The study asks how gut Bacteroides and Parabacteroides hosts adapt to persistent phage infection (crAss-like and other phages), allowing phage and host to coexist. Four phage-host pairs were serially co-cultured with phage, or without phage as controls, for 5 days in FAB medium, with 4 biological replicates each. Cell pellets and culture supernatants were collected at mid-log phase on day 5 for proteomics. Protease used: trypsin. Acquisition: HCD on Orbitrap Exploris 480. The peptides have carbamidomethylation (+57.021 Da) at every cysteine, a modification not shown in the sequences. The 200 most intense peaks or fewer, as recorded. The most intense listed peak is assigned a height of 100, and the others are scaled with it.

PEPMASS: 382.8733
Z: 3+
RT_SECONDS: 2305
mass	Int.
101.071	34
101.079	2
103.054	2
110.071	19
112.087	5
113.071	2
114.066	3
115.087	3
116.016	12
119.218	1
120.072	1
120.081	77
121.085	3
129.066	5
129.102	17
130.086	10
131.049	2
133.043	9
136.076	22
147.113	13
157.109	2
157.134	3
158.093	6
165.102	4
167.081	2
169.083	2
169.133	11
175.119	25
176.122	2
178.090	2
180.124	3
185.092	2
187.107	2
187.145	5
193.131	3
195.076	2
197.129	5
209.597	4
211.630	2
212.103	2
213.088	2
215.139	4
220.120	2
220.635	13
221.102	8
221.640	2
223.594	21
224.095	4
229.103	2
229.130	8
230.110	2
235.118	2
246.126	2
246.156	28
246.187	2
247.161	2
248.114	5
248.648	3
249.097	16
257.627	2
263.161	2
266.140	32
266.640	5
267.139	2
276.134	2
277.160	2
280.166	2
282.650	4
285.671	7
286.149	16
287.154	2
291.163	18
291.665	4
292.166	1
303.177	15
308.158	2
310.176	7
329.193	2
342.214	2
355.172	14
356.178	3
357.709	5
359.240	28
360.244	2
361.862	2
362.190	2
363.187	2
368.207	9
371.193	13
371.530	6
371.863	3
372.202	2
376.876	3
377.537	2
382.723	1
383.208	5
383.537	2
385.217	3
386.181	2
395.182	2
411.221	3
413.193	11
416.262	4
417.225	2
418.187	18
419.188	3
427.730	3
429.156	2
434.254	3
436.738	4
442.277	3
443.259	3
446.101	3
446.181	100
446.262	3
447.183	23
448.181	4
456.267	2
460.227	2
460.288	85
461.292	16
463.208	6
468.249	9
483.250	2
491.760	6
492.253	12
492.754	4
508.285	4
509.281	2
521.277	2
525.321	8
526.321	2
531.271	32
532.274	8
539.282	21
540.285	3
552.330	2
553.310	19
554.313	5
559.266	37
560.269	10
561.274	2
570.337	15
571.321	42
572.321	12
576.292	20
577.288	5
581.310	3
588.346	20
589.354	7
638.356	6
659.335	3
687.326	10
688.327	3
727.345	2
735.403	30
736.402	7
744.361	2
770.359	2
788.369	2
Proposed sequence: RECIQTLAR (confidence 0.99)
Explained intensity: 49%
Bond coverage: 7 of 8
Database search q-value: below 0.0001
Peaks accounted for:
101.071,imm. Q
112.087,imm. R-NH3
133.043,imm. C(cam)
157.109,y1-H2O
158.093,y1-NH3
175.119,y1
176.122,y1 isotope
180.124,y3 2+
187.145,int(TL-CO)
197.129,int(TL-H2O)
215.139,int(TL)
223.594,b3 2+
224.095,b3 2+ isotope
229.130,y2-NH3
246.156,y2
247.161,y2 isotope
285.671,y5-H2O 2+
286.149,b2
287.154,b2 isotope
342.214,y3-NH3
359.240,y3
360.244,y3 isotope
418.187,a3
419.188,a3 isotope
429.156,b3-NH3
442.277,y4-H2O
443.259,y4-NH3
446.181,b3
447.183,b3 isotope
460.288,y4
461.292,y4 isotope
531.271,a4
532.274,a4 isotope
559.266,b4
560.269,b4 isotope
561.274,b4 2nd isotope
570.337,y5-H2O
571.321,y5-NH3
572.321,y5-NH3 isotope
588.346,y5
589.354,y5 isotope
687.326,b5
688.327,b5 isotope
770.359,b6-H2O
788.369,b6
Probable co-eluting peptide: FQHPVAGTYK (3+, m/z 383.20): y1 147.113, b2 276.134, y2 310.176, y3 411.221, b3 413.193, y4 468.249, y5 539.282, y7 735.403